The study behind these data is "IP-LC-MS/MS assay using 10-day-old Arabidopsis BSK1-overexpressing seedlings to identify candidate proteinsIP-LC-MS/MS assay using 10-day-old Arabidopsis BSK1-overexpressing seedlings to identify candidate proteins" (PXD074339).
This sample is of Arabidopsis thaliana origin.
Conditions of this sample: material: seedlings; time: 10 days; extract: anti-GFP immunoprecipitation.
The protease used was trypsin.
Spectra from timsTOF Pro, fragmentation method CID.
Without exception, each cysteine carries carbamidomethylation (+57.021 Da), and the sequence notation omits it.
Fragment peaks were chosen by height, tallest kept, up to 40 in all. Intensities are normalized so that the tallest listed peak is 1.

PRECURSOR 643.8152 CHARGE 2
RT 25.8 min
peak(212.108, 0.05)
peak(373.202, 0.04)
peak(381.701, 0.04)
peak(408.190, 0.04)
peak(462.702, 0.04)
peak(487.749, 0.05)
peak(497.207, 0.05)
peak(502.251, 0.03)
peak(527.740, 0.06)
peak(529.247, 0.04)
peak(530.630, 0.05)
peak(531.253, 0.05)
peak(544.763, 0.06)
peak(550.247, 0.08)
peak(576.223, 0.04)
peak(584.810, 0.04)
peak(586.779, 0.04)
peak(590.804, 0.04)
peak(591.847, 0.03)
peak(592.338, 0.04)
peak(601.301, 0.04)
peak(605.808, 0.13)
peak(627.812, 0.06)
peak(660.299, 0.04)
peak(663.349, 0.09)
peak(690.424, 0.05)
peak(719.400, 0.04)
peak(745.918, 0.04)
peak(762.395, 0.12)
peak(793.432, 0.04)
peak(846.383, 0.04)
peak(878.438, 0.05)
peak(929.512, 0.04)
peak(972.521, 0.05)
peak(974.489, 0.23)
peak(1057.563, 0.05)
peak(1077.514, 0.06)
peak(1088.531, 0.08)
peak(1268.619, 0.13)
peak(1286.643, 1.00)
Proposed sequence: TPNPDVLCNTR [strong, 90%]
Precursor mass error: +5.7 ppm
Matched intensity: 20%
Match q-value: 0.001
Neutral mass: 1285.616 Da
Assigned peaks:
y8	974.489
y6	762.395
y4	550.247
y9	1088.531
y9²⁺	544.763
y8²⁺	487.749
y6²⁺	381.701